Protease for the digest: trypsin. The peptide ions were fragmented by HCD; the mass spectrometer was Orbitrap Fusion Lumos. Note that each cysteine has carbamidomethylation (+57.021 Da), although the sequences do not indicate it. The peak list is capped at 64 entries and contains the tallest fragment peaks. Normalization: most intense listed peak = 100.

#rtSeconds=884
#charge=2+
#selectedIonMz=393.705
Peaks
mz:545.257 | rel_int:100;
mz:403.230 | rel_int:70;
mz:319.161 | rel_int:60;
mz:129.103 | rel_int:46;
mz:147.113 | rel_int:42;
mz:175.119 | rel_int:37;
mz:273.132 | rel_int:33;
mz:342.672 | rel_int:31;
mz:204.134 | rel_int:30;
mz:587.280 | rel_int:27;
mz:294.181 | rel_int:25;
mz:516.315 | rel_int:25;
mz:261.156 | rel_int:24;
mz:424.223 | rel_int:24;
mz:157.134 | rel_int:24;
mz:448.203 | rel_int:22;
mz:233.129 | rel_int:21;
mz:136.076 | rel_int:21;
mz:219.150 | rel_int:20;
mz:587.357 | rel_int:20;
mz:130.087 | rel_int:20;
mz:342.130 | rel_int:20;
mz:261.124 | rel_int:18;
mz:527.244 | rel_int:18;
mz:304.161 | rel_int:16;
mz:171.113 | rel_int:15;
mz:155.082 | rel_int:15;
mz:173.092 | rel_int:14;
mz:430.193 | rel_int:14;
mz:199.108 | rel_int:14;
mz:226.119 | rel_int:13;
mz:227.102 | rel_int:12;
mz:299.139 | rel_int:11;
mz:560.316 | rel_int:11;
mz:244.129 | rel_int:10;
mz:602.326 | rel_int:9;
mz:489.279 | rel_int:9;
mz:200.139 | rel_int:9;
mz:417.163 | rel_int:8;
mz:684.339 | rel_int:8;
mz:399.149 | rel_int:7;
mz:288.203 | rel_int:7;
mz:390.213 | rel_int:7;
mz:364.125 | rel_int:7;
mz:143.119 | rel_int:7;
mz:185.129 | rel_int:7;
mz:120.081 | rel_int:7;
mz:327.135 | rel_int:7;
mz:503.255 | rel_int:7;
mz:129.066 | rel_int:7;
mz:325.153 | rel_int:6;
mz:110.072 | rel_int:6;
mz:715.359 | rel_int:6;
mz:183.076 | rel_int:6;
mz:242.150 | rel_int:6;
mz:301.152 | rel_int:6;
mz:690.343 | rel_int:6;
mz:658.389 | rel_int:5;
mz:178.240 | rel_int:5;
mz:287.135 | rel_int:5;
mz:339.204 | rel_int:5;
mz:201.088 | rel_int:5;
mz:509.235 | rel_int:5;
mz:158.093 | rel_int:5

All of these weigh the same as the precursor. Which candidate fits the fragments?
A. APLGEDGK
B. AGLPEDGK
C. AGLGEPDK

Selected: B, AGLPEDGK.

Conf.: 0.99
Matched peaks:
129.066  b2
129.103  y1-H2O
130.087  y1-NH3
147.113  y1
204.134  y2
242.150  b3
273.132  y5 2+
301.152  y3-H2O
319.161  y3
339.204  b4
342.130  internal-PED
399.149  internal-PEDG
430.193  y4-H2O
448.203  y4
527.244  y5-H2O
545.257  y5
715.359  y7